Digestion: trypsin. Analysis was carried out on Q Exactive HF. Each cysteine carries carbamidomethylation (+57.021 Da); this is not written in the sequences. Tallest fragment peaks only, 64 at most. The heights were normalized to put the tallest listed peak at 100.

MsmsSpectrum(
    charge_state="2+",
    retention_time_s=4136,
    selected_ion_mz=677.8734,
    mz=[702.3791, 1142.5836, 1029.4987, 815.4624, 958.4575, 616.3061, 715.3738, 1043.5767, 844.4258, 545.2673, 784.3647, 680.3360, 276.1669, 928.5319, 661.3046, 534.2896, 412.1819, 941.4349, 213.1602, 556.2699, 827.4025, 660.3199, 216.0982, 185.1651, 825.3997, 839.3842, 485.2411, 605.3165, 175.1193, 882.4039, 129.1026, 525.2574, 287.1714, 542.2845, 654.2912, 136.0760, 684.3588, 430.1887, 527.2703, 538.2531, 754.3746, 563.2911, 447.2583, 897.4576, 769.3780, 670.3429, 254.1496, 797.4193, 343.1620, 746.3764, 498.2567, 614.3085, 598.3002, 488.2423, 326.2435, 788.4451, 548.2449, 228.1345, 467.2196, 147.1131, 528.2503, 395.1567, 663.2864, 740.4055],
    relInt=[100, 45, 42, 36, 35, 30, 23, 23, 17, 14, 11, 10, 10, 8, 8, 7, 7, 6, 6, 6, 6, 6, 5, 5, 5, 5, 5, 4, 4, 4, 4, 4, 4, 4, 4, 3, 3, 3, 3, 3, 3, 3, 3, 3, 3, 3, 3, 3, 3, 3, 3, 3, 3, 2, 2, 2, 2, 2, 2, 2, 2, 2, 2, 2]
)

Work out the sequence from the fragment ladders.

The precursor's neutral mass is 1353.732 Da, given m/z 677.8734 and charge 2+.

y ladder from the C-terminus, baseline water + proton = 19.018:
y1 175.1193: +156.1015 = R
y2 276.1669: +101.0476 = T
y4 488.2423: +212.0754 = a gap that could be D + P
y5 545.2673: +57.0250 = G
y6 616.3061: +71.0388 = A
y7 715.3738: +99.0677 = V
y8 844.4258: +129.0520 = E
y9 958.4575: +114.0317 = N
y10 1029.4987: +71.0412 = A
y11 1142.5836: +113.0849 = L/I
Whole peptide (MH+) minus the last y ion: 212.16 = a gap that could be L/I + V

The b-ion series, read from the N-terminus, with a start of 1.007 (one proton):
b2 213.1602: +212.1529 = a gap that could be L/I + V
b3 326.2435: +113.0833 = L/I

Sequence with mass gaps: [212.1529]LANEVAG[212.0754]TR. Any L could be I.

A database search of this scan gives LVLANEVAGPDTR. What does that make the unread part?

LV accounts for the 212.1529 gap (calc. 212.152).
PD accounts for the 212.0754 gap (calc. 212.080).
Peptide mass: 1353.725 Da (calculated).

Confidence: secure
Peak labels: y1 (175.1193) | y2 (276.1669) | y4 (488.2423) | y5 (545.2673) | y6 (616.3061) | y7 (715.3738) | y8 (844.4258) | y9 (958.4575) | y10 (1029.4987) | y11 (1142.5836) | b2 (213.1602) | b3 (326.2435) | y6-H2O (598.3002) | y9-NH3 (941.4349) | a2 (185.1651) | int VAG (228.1345) | int NEV (343.1620)